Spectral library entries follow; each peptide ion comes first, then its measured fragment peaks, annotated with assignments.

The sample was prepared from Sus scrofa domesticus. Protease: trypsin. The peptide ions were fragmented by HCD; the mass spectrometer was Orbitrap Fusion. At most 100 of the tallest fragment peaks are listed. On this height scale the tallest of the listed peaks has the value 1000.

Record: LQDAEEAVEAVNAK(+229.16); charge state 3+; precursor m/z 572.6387
101.071 54 [immonium Q] | 102.055 131 [immonium E]
110.071 233 | 120.081 103
136.076 97 | 143.118 52
149.550 69 | 149.560 122
149.571 59 | 154.050 46
155.081 47 | 158.092 53
159.076 60 | 175.119 291
187.108 69 | 201.087 73
230.170 852 [tag ion] | 244.092 52
248.181 479 | 288.203 89
301.207 60 | 301.243 66
315.259 70 | 316.113 47
321.194 52 | 329.238 63
330.129 62 | 331.218 55
343.254 112 | 345.224 67
357.176 50 [b3] | 359.212 91
365.238 47 | 365.719 57
376.275 1000 [y1] | 388.239 84
414.736 103 | 444.301 81
447.312 336 [y2] | 472.299 50
473.328 65 | 474.799 46
475.343 103 | 477.322 179
487.308 100 | 489.359 224
505.318 187 | 515.301 112
516.193 60 | 525.321 48
539.320 50 | 541.317 135
544.329 114 [y3-NH3] | 545.303 142
546.315 51 | 559.328 96
561.354 422 [y3] | 567.828 47
574.320 83 | 588.427 78
590.845 51 | 591.336 118
605.316 116 | 614.376 125
620.344 177 | 625.343 174
630.356 61 | 639.857 87
643.337 58 | 648.367 79
653.855 59 | 658.395 193
660.421 66 [y4] | 661.350 111
666.375 80 | 676.343 111
681.352 68 | 682.367 92
686.297 51 [b6] | 690.381 98
695.373 107 | 703.381 69
704.379 85 | 709.441 72
720.386 62 | 729.430 61
730.368 147 | 730.430 146
748.380 178 | 757.334 106 [b7]
760.475 66 | 772.407 63
779.407 51 | 790.412 92
801.461 84 | 857.490 101
860.499 49 [y6] | 870.483 55
988.528 54 | 1131.573 52
Confidence: 99%

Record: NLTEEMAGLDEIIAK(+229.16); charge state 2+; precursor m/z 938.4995
120.081 34 | 169.097 30
173.149 50 | 173.487 134
173.496 416 | 175.156 38
176.160 71 | 183.113 44
185.093 25 | 186.153 35
188.159 74 | 190.518 25
200.139 163 [a2] | 201.123 28
203.102 36 | 204.415 26
211.107 40 [b2-NH3] | 228.134 95 [b2]
230.157 53 | 230.170 1000 [tag ion]
231.097 91 | 245.076 37
248.181 66 | 259.092 45
282.914 27 | 286.140 32 [GLD internal]
289.207 45 | 307.278 26
311.171 88 [b3-H2O] | 312.154 42 [b3-NH3]
315.259 104 | 317.202 129
326.171 43 | 329.181 49 [b3]
343.254 190 | 358.162 28 [LDE internal]
360.140 122 [TEE internal] | 376.275 682 [y1]
400.276 30 | 418.249 113
433.296 98 | 440.213 56 [b4-H2O]
444.301 144 | 446.245 270
447.313 365 [y2] | 504.333 126
557.387 67 | 560.397 295 [y3]
569.253 46 [b5-H2O] | 587.269 51 [b5]
587.315 36 | 604.329 69
617.418 240 | 632.320 53
642.563 34 | 669.878 43
672.412 298 | 673.480 89 [y4]
689.347 65 | 715.430 38
720.386 34 | 729.424 34
732.443 44 | 745.440 652
749.436 40 | 758.435 64
758.941 80 | 773.461 180
802.522 94 [y5] | 804.372 377
805.793 30 | 805.977 46
814.983 74 | 844.507 77
846.488 71 | 847.488 87
868.530 90 | 871.523 57
886.544 178 | 917.041 35
917.455 111 | 917.549 157 [y6]
929.502 36 [parent-H2O++] | 930.007 85
959.573 54 | 989.211 32
991.576 89 | 1006.616 39
1030.643 38 | 1033.610 199
1072.653 61 | 1087.653 120 [y8]
1088.655 152 [y8 M+1] | 1104.662 39
1132.676 83 | 1159.690 85
1259.617 71 | 1260.610 102
1431.792 43 | 1469.920 43
Confidence: 99%

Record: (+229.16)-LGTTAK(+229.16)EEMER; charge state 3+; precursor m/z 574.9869
101.071 32 | 102.055 62 [immonium E]
110.071 607 | 112.087 48 [immonium R-NH3]
115.087 31 | 116.071 51
120.081 29 | 136.076 55
156.123 45 | 157.133 34
158.092 85 [y1-NH3] | 158.136 43
159.133 49 | 167.093 28
173.149 39 | 173.489 191
173.499 104 | 175.119 589 [y1]
175.156 46 | 176.160 56
186.153 53 | 188.159 89
200.140 33 | 230.157 30
230.170 1000 [tag ion] | 248.180 786
255.145 58 | 272.172 206
280.220 41 | 283.140 31
287.134 37 [y2-NH3] | 311.679 53
315.259 84 [a1] | 325.676 38
329.754 32 | 343.254 137 [b1]
359.212 49 | 365.238 48
367.229 49 | 376.275 206
379.270 41 | 388.239 41
400.276 41 [b2] | 435.201 92 [y3]
447.311 37 | 473.326 28 [a3]
477.329 82 | 482.796 181
485.292 54 | 487.306 31
501.322 47 [b3] | 513.286 62
515.835 107 [b6++] | 524.545 31
526.864 31 | 546.826 122
556.364 37 | 558.342 44 [AK(+229.16)E internal]
560.310 85 | 563.827 63
564.243 69 [y4] | 566.359 60
568.980 48 [parent-H2O+++] | 580.357 111 [b7++]
584.359 163 [b4-H2O] | 598.851 32
599.349 33 | 602.370 47 [b4]
612.847 38 | 630.880 82
644.345 28 | 644.878 231 [b8++]
663.867 81 | 673.406 33 [b5]
690.434 32 | 690.852 197 [y10++]
696.400 42 | 696.897 46
710.399 63 [b9++] | 710.901 76 [b9++ M+1]
713.400 67 | 723.876 138
738.394 40 | 747.392 103 [K(+229.16)EEM internal]
757.367 36 | 760.915 56
763.412 33 | 772.403 28
774.405 87 | 774.908 174
782.406 30 | 782.912 217
783.411 501 | 783.913 654
788.433 33 | 814.475 43
1223.567 33 | 1337.661 37
1408.689 73 | 1412.709 40
Confidence: 99%

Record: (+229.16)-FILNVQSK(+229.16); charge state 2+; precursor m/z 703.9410
102.055 19 | 110.071 74
120.081 55 [immonium F] | 136.076 36
141.102 31 | 159.091 66
169.097 31 | 173.128 21
173.149 52 | 173.494 183
175.119 91 | 175.156 27
176.159 50 | 186.153 45
188.159 63 | 213.087 26
226.118 21 | 228.134 23 [LN internal]
229.166 34 | 230.170 1000 [tag ion]
248.180 134 | 287.192 20
308.160 23 | 313.243 22
315.259 29 | 326.171 22
331.217 38 | 343.254 38
349.243 177 [a1] | 376.275 310 [y1]
377.238 453 [b1] | 379.197 35
397.208 53 | 410.906 19
444.265 26 | 448.273 26
462.328 90 [a2] | 463.307 155 [y2]
473.328 25 | 475.344 28
490.322 276 [b2] | 508.278 36
516.297 23 | 532.366 32
536.308 43 | 539.341 20
543.298 27 | 544.293 99
567.848 65 | 572.322 35
573.356 19 [y3-H2O] | 574.339 39 [y3-NH3]
575.411 23 [a3] | 587.331 19
591.366 179 [y3] | 603.407 166 [b3]
607.342 39 | 633.412 31
672.339 24 | 685.404 19
689.449 27 [a4] | 690.435 112 [y4]
694.938 19 [parent-H2O++] | 695.429 66 [parent-NH3++]
717.448 250 [b4] | 730.371 88
735.399 27 | 744.444 51
749.437 24 | 750.405 34
764.341 20 | 787.444 31 [y5-NH3]
788.522 32 [a5] | 792.337 19
804.477 195 [y5] | 808.442 38
815.452 46 | 816.516 91 [b5]
829.459 26 | 843.455 45
860.477 19 | 861.496 26
888.962 22 | 917.560 212 [y6]
928.530 49 | 944.573 61 [b6]
968.526 19 | 971.510 32
972.514 33 | 977.532 36
978.524 42 | 979.041 41
1030.643 116 [y7] | 1049.613 32
1177.708 58 | 1233.730 24
1235.734 23 | 1248.743 81
1249.746 170 | 1252.754 142
Confidence: 99%